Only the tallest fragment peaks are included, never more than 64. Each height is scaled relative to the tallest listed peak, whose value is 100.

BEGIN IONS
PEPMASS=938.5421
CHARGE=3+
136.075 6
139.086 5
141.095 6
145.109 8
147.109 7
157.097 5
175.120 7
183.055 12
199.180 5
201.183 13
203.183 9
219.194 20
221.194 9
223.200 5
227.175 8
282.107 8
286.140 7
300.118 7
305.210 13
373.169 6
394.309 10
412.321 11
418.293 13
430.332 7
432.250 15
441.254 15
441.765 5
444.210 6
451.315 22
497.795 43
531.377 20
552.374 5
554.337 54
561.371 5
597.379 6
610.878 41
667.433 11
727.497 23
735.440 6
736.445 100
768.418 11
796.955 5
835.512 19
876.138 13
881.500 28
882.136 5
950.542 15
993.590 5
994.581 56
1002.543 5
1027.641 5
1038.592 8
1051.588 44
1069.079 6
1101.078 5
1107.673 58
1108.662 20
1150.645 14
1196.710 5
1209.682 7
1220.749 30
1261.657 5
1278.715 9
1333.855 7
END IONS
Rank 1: [iTRAQ8plex]-QAYTILLILSDGAVTDVPSTK[iTRAQ8plex], probability 98%
Modifications: an iTRAQ 8-plex tag on the N-terminus and an iTRAQ 8-plex tag on K21; Molecular formula: C113[13C]14H213N29[15N]2O39; Error: -0.1 ppm; Bonds covered: 12 of 20; Measured neutral mass: 2812.604 Da; Order taken from the database: Q1-T4, L9-D11, G12-A13, P18-T20
Ions assigned:
m/z 136.075: imm. Y
m/z 199.180: internal IL-CO
m/z 227.175: internal IL
m/z 286.140: internal PST
m/z 305.210: intact tag
m/z 373.169: internal LSDG
m/z 451.315: y1
m/z 736.445: y4
m/z 768.418: b4
m/z 835.512: y5
m/z 881.500: b5
m/z 950.542: y6
m/z 994.581: b6
m/z 1051.588: y7
m/z 1107.673: b7
m/z 1150.645: y8
m/z 1220.749: b8
m/z 1278.715: y10

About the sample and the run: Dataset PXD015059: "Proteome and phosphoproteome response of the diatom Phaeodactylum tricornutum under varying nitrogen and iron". Sample: Phaeodactylum tricornutum. enzyme=trypsin. Spectra were acquired on LTQ Orbitrap Velos.